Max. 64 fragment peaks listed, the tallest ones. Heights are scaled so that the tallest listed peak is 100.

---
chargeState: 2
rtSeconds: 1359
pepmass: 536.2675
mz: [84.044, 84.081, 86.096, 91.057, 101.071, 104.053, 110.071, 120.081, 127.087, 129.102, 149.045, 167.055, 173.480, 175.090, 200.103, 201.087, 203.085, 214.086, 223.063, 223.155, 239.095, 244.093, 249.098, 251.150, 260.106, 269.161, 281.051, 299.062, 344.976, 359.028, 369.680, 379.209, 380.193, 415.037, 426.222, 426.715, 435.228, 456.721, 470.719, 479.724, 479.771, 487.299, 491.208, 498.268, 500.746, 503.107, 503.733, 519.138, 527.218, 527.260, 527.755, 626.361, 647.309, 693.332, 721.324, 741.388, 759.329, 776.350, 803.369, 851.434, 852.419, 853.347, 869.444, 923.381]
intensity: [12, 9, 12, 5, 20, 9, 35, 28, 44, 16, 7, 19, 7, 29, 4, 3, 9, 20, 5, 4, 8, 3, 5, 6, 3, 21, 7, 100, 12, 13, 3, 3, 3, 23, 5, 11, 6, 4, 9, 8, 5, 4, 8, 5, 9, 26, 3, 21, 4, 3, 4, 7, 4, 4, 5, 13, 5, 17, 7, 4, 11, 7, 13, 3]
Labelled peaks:
ion	m/z
y2 +HL	269.161
y4 +TQ	498.268
y5 +K	626.361
y6 +D	741.388
y7 +Q	869.444
y7(2+)	435.228
y8(2+) +M	500.746
b2 +AM	203.085
b7	803.369
b8(2+) +H	470.719
y2-18	251.150
y3-18	379.209
y3-17	380.193
y7-18	851.434
y7-17	852.419
y7-18(2+)	426.222
y7-17(2+)	426.715
a2	175.090
prec-18(2+)	527.260
prec-17(2+)	527.755
imm Q-17	84.044
imm K-17	84.081
imm L/I	86.096
imm Q	101.071
imm M	104.053
imm H	110.071
Match: AMQDKTQHL (firm)
PTMs: none
Calculated monoisotopic mass: 1070.5179 Da
Mass error: +2.4 ppm
Matched intensity: 37%
Taxon: Homo sapiens
Measured neutral mass: 1070.520 Da
Order not shown by the fragments: T6-Q7

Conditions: This one is from Homo sapiens. Recorded for this sample: run type: fraction series; strain: SK-N-MC expressing HLA-A*02:01; material: cells; health: Ewing sarcoma; treatment: interferon gamma; dose: 100 IU/mL; time: 24 h; extract: HLA class I peptides (bb7.2 immunoprecipitation); fraction: 10. Protease: none. Spectra from Orbitrap Fusion, fragmentation method HCD.